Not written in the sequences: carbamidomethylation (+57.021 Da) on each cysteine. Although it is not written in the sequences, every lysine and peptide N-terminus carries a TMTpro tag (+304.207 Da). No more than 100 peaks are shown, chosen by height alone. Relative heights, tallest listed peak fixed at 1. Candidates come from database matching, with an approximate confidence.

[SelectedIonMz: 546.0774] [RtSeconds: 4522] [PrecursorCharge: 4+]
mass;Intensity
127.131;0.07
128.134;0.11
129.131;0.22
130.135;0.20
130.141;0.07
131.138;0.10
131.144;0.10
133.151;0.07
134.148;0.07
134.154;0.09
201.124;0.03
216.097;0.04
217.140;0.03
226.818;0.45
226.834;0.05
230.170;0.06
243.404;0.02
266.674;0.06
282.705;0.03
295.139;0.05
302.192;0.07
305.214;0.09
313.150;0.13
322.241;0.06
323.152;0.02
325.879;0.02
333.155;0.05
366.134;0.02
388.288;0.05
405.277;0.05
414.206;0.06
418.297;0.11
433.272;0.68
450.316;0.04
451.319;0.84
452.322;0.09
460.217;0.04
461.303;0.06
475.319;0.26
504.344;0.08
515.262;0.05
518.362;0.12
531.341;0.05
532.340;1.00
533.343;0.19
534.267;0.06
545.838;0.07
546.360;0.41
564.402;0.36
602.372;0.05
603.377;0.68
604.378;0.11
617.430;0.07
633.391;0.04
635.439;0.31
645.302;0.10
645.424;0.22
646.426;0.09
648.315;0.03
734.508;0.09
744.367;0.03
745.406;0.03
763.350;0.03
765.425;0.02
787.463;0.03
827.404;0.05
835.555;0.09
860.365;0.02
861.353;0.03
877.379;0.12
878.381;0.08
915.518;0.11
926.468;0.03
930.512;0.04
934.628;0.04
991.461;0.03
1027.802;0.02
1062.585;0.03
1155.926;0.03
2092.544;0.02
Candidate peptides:
1) QVAPSQFGQVTVALK (near certain, 99%)
PTMs: only the fixed ones
Formula: C87[13C]14H167N21[15N]4O27
Calculated monoisotopic mass: 2180.2814 Da
Share of listed intensity explained: 67%
Source protein: DUF3108 domain-containing protein (Bd0042, Q6MRN3)
Precursor neutral mass: 2180.280 Da
Peak labels: 127.131 reporter ion, 128.134 reporter ion, 129.131 reporter ion, 130.135 reporter ion, 130.141 reporter ion, 131.138 reporter ion, 131.144 reporter ion, 133.151 reporter ion, 134.148 reporter ion, 134.154 reporter ion, 201.124 VT internal, 216.097 SQ internal, 282.705 y2++, 295.139 PSQ-H2O internal, 305.214 cleaved tag, 313.150 PSQ internal, 333.155 QFG internal, 405.277 a1, 433.272 b1, 451.319 y1, 452.322 y1 isotope, 460.217 PSQF internal, 504.344 a2, 532.340 b2, 533.343 b2 isotope, 564.402 y2, 603.377 b3, 604.378 b3 isotope, 617.430 y3-H2O, 635.439 y3, 645.302 PSQFGQ internal, 734.508 y4, 787.463 b5, 835.555 y5, 915.518 b6, 934.628 y6, 1062.585 b7

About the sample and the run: Biological source: Bdellovibrio bacteriovorus HD100. Sample conditions: strain: HD100 and K-12 MG1655; material: cell pellet; genotype: wild type; medium: Ca/HEPES buffer. Protease used: trypsin. Instrument of acquisition: Orbitrap Fusion Lumos.